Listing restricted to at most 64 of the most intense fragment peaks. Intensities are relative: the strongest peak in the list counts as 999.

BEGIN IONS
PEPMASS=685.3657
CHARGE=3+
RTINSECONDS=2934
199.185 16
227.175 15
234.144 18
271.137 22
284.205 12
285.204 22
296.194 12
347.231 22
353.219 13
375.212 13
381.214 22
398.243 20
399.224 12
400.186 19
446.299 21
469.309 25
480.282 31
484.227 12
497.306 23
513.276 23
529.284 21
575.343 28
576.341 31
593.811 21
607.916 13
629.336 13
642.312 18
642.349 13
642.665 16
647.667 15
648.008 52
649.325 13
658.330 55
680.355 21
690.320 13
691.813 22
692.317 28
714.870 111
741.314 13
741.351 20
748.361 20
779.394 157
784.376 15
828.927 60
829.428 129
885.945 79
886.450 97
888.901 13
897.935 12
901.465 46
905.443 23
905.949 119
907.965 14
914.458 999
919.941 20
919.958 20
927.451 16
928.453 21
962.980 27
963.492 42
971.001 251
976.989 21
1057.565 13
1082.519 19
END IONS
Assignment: IIGNVELEERPNDEVLSK
Confidence in the match: 99%
Modified residues: none | Precursor error: +3.0 ppm | Share of listed intensity explained: 73% | Backbone bonds with an ion: 14 of 17 | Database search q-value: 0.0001 | Order taken from the database: P11-D13, S17-K18
What each peak is: 227.175 is b2+, 234.144 is y2+, 347.231 is y3+, 381.214 is b4-NH3+, 398.243 is b4+, 400.186 is internal GNVE, 446.299 is y4+, 480.282 is b5-NH3+, 497.306 is b5+, 529.284 is y9++, 575.343 is y5+, 593.811 is y10++, 647.667 is y17+++, 649.325 is y11-H2O++, 658.330 is y11++, 714.870 is y12++, 779.394 is y13++, 828.927 is y14++, 885.945 is y15++, 886.450 is y15++ isotope, 901.465 is y8+, 905.443 is y16-H2O++, 905.949 is y16-NH3++, 914.458 is y16++, 971.001 is y17++, 1057.565 is y9+

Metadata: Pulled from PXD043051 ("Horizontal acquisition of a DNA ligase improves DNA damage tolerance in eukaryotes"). Sample from Adineta vaga. Conditions of this sample: material: whole animal soluble protein extract. Digestion of the proteins employed trypsin. Run on timsTOF Pro.